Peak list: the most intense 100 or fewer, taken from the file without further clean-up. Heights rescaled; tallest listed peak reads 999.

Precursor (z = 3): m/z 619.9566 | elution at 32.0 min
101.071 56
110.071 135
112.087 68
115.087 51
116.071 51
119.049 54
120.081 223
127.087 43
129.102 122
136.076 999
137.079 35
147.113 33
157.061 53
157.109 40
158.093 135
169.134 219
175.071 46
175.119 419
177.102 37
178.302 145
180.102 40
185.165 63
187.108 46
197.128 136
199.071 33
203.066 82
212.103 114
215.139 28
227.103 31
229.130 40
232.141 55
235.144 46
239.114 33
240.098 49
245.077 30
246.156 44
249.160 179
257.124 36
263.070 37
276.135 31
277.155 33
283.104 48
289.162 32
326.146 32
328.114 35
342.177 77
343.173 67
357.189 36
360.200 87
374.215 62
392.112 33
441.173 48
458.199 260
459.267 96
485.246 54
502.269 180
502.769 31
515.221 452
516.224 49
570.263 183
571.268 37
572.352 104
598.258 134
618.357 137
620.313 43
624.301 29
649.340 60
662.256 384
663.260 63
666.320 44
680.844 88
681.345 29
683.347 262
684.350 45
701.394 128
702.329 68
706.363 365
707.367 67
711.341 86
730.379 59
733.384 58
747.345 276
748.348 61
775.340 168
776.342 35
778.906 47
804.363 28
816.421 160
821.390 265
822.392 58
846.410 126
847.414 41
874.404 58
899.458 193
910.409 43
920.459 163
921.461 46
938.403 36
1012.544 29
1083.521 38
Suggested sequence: RGEDGM[Oxidation]LYVDGFQQAR
Confidence in the match: 99%
Modifications: oxidation on M6 | Formula: C78H120N24O27S | Theoretical neutral mass: 1856.8475 Da | Mass error: +0.2 ppm | Matched intensity: 57% | Backbone bonds with an ion: 13 of 15 | Taxon: Scylla paramamosain | Observed mass: 1856.848 Da | Stretches of unproven order: R1-E3
Interpreted peaks: 175.119 (y1) | 246.156 (y2) | 374.215 (y3) | 502.269 (y4) | 649.340 (y5) | 706.363 (y6) | 821.390 (y7) | 920.459 (y8) | 1083.521 (y9) | 343.173 (b3) | 458.199 (b4) | 515.221 (b5) | 662.256 (b6) | 775.340 (b7) | 938.403 (b8) | 157.109 (y1-H2O) | 158.093 (y1-NH3) | 229.130 (y2-NH3) | 357.189 (y3-NH3) | 485.246 (y4-NH3) | 804.363 (y7-NH3) | 326.146 (b3-NH3) | 441.173 (b4-NH3) | 598.258 (b6-CH4SO) | 711.341 (b7-CH4SO) | 874.404 (b8-CH4SO) | 747.345 (a7) | 910.409 (a8) | 245.077 (internal ED) | 257.124 (internal QQ) | 276.135 (internal FQ) | 101.071 (immonium Q) | 112.087 (immonium R-NH3) | 120.081 (immonium F) | 136.076 (immonium Y) | 137.079 (immonium Y 13C) | 516.224 (b5 13C) | 663.260 (b6 13C) | 707.367 (y6 13C) | 748.348 (a7 13C) | 776.342 (b7 13C) | 822.392 (y7 13C) | 921.461 (y8 13C)
Further peaks fit a co-eluting peptide: YLM[Oxidation]DELVQGR [z=2] - 232.141 (y2) | 277.155 (b2) | 360.200 (y3) | 459.267 (y4) | 572.352 (y5) | 701.394 (y6) | 816.421 (y7)

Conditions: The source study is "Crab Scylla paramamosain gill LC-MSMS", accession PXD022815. Origin (species): Scylla paramamosain. Proteins were digested with trypsin. Acquisition details: instrument Orbitrap Fusion Lumos, fragmentation HCD.